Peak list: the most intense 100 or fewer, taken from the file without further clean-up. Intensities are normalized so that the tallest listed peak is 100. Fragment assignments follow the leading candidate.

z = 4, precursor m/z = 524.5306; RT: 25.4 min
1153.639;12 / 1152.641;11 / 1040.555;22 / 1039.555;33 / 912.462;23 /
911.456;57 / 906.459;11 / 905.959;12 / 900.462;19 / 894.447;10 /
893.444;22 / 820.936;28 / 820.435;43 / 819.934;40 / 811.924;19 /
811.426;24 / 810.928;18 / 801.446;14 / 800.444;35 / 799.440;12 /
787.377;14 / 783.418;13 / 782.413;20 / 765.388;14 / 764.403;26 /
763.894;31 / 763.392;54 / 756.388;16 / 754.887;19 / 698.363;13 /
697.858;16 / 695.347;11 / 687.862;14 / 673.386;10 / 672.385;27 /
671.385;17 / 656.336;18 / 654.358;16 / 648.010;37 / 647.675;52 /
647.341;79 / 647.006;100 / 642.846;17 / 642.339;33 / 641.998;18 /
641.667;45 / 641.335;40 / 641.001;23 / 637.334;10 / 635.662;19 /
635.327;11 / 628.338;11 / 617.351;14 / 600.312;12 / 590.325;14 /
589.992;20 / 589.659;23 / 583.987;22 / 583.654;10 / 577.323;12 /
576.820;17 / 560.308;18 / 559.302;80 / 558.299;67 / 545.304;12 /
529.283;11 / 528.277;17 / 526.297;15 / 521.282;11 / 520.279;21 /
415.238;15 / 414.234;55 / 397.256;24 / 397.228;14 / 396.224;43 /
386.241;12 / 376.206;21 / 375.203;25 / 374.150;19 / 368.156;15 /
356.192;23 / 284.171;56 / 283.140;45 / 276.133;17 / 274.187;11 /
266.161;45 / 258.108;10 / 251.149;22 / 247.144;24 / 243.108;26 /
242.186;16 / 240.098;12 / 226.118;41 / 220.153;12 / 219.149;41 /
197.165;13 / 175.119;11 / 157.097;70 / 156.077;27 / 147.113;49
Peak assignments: 147.113 -> y_1, 284.171 -> y_2, 397.256 -> y_3, 526.297 -> y_4, 654.358 -> y_5, 782.413 -> y_6, 911.456 -> y_7, 1039.555 -> y_8, 520.279 -> y_8++, 1152.641 -> y_9, 576.820 -> y_9++, 763.392 -> y_12++, 819.934 -> y_13++, 589.659 -> y_14+++, 647.006 -> y_16+++, 157.097 -> b_2, 266.161 -> y_2-H2O, 637.334 -> y_5-NH3, 765.388 -> y_6-NH3, 893.444 -> y_7-H2O, 697.858 -> y_11-NH3++, 810.928 -> y_13-H2O++, 811.426 -> y_13-NH3++, 356.192 -> int. LNQ, 374.150 -> int. NQM, 414.234 -> int. GDKL, 415.238 -> int. GDKL iso1, 577.323 -> y_9++ iso1, 589.992 -> y_14+++ iso1, 590.325 -> y_14+++ iso2, 647.341 -> y_16+++ iso1, 647.675 -> y_16+++ iso2, 648.010 -> y_16+++ iso3, 698.363 -> y_11-NH3++ iso1, 763.894 -> y_12++ iso1, 783.418 -> y_6 iso1, 811.924 -> y_13-NH3++ iso1, 820.435 -> y_13++ iso1, 820.936 -> y_13++ iso2, 894.447 -> y_7-H2O iso1, 912.462 -> y_7 iso1, 1040.555 -> y_8 iso1, 1153.639 -> y_9 iso1
Putative peptide: GVGDKLNQMLKEQQELHK 0.99
Calculated monoisotopic mass: 2094.0892 Da | Mass error: +2.0 ppm | Explained intensity: 51% | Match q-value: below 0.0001 | From protein: DNA-directed RNA polymerase subunit beta (rpoB, B6ENR3) | Observed mass: 2094.093 Da | Residues the ladder does not order: G1-V2, G3-D4, N7-M9

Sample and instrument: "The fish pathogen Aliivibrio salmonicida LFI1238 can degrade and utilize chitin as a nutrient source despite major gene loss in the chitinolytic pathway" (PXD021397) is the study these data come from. The origin of the sample is Aliivibrio salmonicida LFI1238. Experimental condition: strain: LFI1238; medium: minimal medium with 1% beta-chitin as sole carbon source; time: mid-exponential phase. Proteolysis: trypsin. Fragment spectra were generated by HCD and measured on Q Exactive.